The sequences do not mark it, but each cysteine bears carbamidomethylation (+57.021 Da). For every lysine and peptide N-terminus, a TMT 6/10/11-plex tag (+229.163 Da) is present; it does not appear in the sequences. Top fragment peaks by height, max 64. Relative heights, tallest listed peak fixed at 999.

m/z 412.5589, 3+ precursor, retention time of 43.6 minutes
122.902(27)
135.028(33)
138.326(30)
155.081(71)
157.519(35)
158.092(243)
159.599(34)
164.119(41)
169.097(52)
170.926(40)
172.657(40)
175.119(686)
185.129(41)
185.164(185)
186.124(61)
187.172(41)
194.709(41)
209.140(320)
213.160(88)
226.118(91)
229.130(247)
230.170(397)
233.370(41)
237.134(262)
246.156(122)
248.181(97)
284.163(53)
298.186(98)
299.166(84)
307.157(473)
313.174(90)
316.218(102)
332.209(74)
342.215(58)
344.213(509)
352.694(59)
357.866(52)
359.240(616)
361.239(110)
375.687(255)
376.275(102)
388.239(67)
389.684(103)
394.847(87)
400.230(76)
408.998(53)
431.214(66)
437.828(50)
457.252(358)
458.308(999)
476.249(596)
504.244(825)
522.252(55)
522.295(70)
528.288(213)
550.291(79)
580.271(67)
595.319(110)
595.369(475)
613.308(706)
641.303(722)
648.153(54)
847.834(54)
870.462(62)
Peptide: NCHHVIAR
Confidence in the match: 99%
Other candidates: none close
Calculated mass: 1234.6556 Da
Matched intensity: 70%
Bonds covered: 7 of 7
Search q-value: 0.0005
Protein match: Protein Churchill (CHURC1, Q8WUH1)
Species: Homo sapiens
Order not fixed by the main ion series: none
Peak annotations: 458.308 (y4) | 504.244 (b2) | 641.303 (b3) | 613.308 (a3) | 175.119 (y1) | 359.240 (y3) | 476.249 (a2) | 344.213 (b1) | 595.369 (y5) | 230.170 (whole tag) | 209.140 (int(HV-28)) | 237.134 (int(HV)) | 229.130 (y2-17) | 158.092 (y1-17) | 185.164 (int(VI-28)) | 246.156 (y2) | 389.684 (b4^2) | 316.218 (a1) | 298.186 (y5^2) | 213.160 (int(VI)) | 342.215 (y3-17) | 185.129 (int(IA))

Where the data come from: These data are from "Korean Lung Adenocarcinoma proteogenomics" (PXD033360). organism=Homo sapiens. The sample: material: lung tissue; clinical group: never-smoker lung adenocarcinoma without EGFR or ALK alteration; extract: tryptic peptides, high-pH reversed-phase fraction, global proteome; fraction: 6. The sample was digested using trypsin. Fragmentation: HCD; instrument: Q Exactive.